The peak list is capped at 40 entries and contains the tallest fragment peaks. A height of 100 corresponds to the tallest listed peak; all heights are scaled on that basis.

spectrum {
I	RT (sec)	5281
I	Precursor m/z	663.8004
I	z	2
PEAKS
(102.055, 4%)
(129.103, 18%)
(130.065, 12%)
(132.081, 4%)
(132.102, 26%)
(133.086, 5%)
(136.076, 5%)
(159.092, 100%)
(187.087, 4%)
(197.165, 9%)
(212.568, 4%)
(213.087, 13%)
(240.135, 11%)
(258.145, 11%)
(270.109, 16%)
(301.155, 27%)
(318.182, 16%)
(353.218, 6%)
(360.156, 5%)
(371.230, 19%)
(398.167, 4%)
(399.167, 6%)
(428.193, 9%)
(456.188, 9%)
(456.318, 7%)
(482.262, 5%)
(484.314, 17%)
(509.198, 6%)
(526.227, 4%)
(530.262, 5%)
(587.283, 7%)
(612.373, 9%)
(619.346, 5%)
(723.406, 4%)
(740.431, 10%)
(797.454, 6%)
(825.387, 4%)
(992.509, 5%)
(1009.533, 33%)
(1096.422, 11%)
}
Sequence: (-17.03)-QEEDYRYEVL - 0.60
Neutral mass: 1325.586 Da
Peaks accounted for:
y_1 +L: 132.102
b_8: 1096.422
a_2: 213.087
Imm-E: 102.055
Imm-Y: 136.076
Probable second peptide in the scan: KEIIQQGPDWL [z=2] - b_2 258.145, y_2 318.182, b_3 371.230, b_4 484.314, y_4 530.262, y_5 587.283, b_5 612.373, b_6 740.431, b_7 797.454, b_9 1009.533

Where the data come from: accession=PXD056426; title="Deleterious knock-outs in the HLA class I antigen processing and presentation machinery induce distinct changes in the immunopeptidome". organism=Homo sapiens. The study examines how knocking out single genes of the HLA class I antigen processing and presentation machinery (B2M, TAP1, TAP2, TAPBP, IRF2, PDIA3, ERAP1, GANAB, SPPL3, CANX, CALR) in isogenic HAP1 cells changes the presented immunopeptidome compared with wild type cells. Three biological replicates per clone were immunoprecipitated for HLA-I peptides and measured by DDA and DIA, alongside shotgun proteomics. The sample: strain: HAP1; material: cultured cells; extract: HLA class I immunopeptides (W6/32 immunoprecipitation). No protease was used to prepare these peptides. Measured on Q Exactive HF (HCD).